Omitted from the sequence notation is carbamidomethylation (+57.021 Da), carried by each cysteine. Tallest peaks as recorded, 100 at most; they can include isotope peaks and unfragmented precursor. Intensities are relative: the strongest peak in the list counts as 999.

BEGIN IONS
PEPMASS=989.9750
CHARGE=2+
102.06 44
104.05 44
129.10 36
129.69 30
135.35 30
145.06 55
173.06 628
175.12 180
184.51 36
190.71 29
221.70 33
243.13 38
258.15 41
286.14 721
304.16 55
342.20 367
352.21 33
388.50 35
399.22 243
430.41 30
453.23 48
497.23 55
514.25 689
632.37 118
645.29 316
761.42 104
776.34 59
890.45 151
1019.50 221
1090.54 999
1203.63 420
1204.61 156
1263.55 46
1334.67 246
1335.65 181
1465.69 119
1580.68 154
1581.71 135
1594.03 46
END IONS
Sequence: (+43.01)-ELLDMMIAEEESLKER - good
Modified residues: carbamylation on the N-terminus; Theoretical neutral mass: 1977.9387 Da; Precursor error: -1.7 ppm; Matched intensity: 83%; Backbone bonds with an ion: 13 of 15; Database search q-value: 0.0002; Organism: Homo sapiens; Observed mass: 1977.935 Da
Fragment matches: y1+ at 175.12, y2+ at 304.16, y5+ at 632.37, y6+ at 761.42, y7+ at 890.45, y8+ at 1019.50, y9+ at 1090.54, y10+ at 1203.63, y11+ at 1334.67, y12+ at 1465.69, b1+ at 173.06, b2+ at 286.14, b3+ at 399.22, b4+ at 514.25, b5+ at 645.29, b6+ at 776.34, a1+ at 145.06, a2+ at 258.15, int. LLD at 342.20, immonium E at 102.06, immonium M at 104.05

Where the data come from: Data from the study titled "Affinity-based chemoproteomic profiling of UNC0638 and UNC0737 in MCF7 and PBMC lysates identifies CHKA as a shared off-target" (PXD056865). Taxonomy: Homo sapiens. Sample conditions: strain: MCF7; material: whole cell lysate; extract: affinity pull-down on immobilised UNC0965 (biotinylated UNC0638). Protein cleavage by trypsin. The instrument in this experiment was Q Exactive. Where isotope peaks gave a fragment's charge, it was converted to its singly charged m/z.